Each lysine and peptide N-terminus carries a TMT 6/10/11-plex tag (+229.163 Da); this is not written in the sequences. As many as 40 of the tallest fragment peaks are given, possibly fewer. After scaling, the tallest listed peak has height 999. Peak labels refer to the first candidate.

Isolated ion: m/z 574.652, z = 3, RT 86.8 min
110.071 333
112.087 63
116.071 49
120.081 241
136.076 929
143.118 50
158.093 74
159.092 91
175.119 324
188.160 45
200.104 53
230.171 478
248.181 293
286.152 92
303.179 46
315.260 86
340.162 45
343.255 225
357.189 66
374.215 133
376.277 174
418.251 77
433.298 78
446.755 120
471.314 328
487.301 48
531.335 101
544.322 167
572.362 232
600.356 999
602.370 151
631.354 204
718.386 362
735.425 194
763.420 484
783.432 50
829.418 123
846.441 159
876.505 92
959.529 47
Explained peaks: 175.12 (y_1); 303.18 (y_2); 374.22 (y_3); 487.30 (y_4); 544.32 (y_5); 631.35 (y_6); 718.39 (y_7); 846.44 (y_8); 959.53 (y_9); 343.26 (b_1); 471.31 (b_2); 600.36 (b_3); 763.42 (b_4); 876.51 (b_5); 158.09 (y_1-17); 286.15 (y_2-17); 357.19 (y_3-17); 829.42 (y_8-17); 315.26 (a_1); 572.36 (a_3); 735.43 (a_4); 200.10 (internal AQ); 112.09 (immonium R-17); 136.08 (immonium Y); 230.17 (cleaved tag)
Putative peptide: IQEYLQSSGLAQR
Confidence: very strong
Competing matches: none close
PTMs: only the fixed ones; Molecular formula: C72[13C]4H125N20[15N]O24; Theoretical neutral mass: 1720.9311 Da; Bond coverage: 12 of 12; Species: Homo sapiens; Order not shown by the fragments: none

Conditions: The sample was sourced from Homo sapiens. Recorded for this sample: strain: HUDEP2; material: cells; mixed conditions: wild type and HBB knockout. Enzymatic digestion was performed using trypsin. Fragmentation was carried out by HCD, with LTQ Orbitrap as the instrument.